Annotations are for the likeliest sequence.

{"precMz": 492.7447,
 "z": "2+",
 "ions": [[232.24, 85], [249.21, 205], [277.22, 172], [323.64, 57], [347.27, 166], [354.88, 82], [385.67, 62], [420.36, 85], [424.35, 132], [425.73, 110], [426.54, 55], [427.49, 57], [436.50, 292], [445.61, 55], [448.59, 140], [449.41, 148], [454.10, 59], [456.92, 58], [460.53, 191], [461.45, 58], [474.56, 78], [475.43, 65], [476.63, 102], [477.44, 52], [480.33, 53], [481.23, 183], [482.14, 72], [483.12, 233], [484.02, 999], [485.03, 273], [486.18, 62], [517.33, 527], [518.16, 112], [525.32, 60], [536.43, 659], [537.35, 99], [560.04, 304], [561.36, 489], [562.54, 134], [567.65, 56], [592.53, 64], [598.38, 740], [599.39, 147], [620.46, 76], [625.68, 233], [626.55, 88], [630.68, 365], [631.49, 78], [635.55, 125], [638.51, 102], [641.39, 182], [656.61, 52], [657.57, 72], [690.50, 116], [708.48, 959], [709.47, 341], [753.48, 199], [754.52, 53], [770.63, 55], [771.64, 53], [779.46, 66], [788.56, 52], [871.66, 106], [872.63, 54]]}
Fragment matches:
- y2 +GR, 232.24
- y3 +D, 347.27
- y5 +TL, 561.36
- y6 +M(ox), 708.48
- y6^2, 354.88
- y7 +Y, 871.66
- y7^2, 436.50
- b2 +IY, 277.22
- b3 +M(ox), 424.35
- b4 +T, 525.32
- b5 +L, 638.51
- b6 +D, 753.48
- b5-18, 620.46
- a2, 249.21
- p-18^2, 484.02
- y5 13C, 562.54
- y6 13C, 709.47
- b6 13C, 754.52
- y7 13C, 872.63
Ranking:
1) IYM(ox)TLDGR (almost certain)
Modified residues: oxidation on M3 | Chemical formula: C42H69N11O14S | Calculated monoisotopic mass: 983.4746 Da | Intensity explained: 42% | Observed mass: 983.475 Da | Residues whose order the peaks leave open: G7-R8

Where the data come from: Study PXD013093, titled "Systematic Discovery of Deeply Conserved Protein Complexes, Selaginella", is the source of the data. Source organism: Selaginella moellendorffii. Experimental condition: run type: fraction series; material: green tissue; extract: native protein extract, size exclusion chromatography; fraction: SEC fraction 26. Proteins were cut into peptides with trypsin. The instrument in this experiment was Orbitrap Fusion Lumos. MS2 resolution: low (0.5 m/z tolerance).